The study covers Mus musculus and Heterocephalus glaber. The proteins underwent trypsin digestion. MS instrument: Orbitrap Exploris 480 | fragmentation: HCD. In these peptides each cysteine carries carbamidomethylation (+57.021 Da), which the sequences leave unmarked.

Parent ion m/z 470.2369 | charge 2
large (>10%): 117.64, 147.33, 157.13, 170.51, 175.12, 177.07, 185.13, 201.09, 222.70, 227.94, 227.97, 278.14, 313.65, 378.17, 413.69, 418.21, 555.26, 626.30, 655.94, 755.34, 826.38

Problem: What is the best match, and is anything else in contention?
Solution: LAEAHNER 99%

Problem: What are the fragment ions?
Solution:
- a2, 157.13
- y1, 175.12
- b2, 185.13
- internal AE, 201.09
- y4 2+, 278.14
- y5 2+, 313.65
- y6 2+, 378.17
- y7 2+, 413.69
- y3, 418.21
- y4, 555.26
- y5, 626.30
- y6, 755.34
- y7, 826.38

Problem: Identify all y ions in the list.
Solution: y1, y3, y4, y5, y6 and y7.